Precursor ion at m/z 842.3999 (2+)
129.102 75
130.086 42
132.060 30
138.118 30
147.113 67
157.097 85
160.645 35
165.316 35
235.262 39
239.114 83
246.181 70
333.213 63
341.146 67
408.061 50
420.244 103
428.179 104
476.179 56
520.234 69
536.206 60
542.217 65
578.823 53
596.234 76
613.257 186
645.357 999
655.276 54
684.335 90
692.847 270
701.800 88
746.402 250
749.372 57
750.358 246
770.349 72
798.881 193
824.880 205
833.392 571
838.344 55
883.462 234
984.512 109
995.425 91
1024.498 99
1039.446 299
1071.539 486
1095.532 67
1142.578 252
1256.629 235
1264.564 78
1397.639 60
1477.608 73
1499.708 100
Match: SPDQNASTHTPQSSVK - 99%
Error: -0.4 ppm | Bond coverage: 14 of 15 | Source protein: Clathrin interactor 1 (CLINT1, Q14677) | Residues: 299-314
Ions assigned:
645.36  y6
833.39  p-H2O++
1071.54  y10
1039.45  b10
692.85  y13++
1142.58  y11
746.40  y7
750.36  y14++
1256.63  y12
883.46  y8
798.88  y15++
613.26  b6
984.51  y9
428.18  b4
420.24  y4
1499.71  y14
684.34  y13-NH3++
157.10  a2
239.11  TH internal
1264.56  b12
596.23  b6-NH3
129.10  y1-H2O
246.18  y2
147.11  y1
341.15  PDQ internal
542.22  b5
333.21  y3
130.09  y1-NH3

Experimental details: Sampled organism(s): Homo sapiens. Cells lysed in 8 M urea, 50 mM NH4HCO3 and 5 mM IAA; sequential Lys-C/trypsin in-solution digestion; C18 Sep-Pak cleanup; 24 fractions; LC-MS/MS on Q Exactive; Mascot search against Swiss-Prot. Conditions of this sample: run type: fraction series; strain: Hep3B; material: cells; health: hepatocellular carcinoma; method: Q Exactive, data-dependent LC-MS/MS; fraction: fraction 17. Fragmentation | HCD.